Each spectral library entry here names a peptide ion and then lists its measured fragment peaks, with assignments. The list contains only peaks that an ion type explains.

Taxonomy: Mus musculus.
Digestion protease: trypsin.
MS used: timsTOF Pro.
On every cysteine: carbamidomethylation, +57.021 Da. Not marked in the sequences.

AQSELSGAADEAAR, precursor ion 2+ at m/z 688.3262
m/z 317.189 I 0.03 [y3]
m/z 330.163 I 0.06 [SEL internal]
m/z 398.167 I 0.13 [b4-H2O]
m/z 416.174 I 0.13 [b4]
m/z 446.239 I 0.06 [y4]
m/z 480.742 I 0.04 [y10++]
m/z 561.262 I 0.07 [y5]
m/z 616.292 I 0.10 [b6]
m/z 632.296 I 0.33 [y6]
m/z 744.361 I 0.04 [b8]
m/z 760.356 I 0.42 [y8]
m/z 847.387 I 0.68 [y9]
m/z 942.462 I 0.05 [y10-H2O]
m/z 960.471 I 0.19 [y10]
m/z 1176.548 I 0.31 [y12]
m/z 1375.640 I 1.00 [parent]
Match confidence: confident

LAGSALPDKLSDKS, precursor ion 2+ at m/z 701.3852
m/z 349.173 I 0.02 [y3]
m/z 382.216 I 0.02 [b5-H2O]
m/z 400.214 I 0.04 [b5]
m/z 436.200 I 0.02 [y4]
m/z 454.265 I 0.02 [LPDK internal]
m/z 513.305 I 0.06 [b6]
m/z 600.320 I 0.02 [y12-H2O++]
m/z 644.839 I 0.03 [y13++]
m/z 656.323 I 0.04 [PDKLSD internal]
m/z 677.380 I 0.09 [y6]
m/z 692.369 I 0.09 [parent-H2O++]
m/z 853.469 I 0.02 [b9]
m/z 889.453 I 0.30 [y8]
m/z 966.561 I 0.06 [b10]
m/z 1073.574 I 0.02 [y10]
m/z 1217.634 I 0.15 [y12]
m/z 1288.680 I 0.02 [y13]
m/z 1401.746 I 1.00 [parent]
Match confidence: confident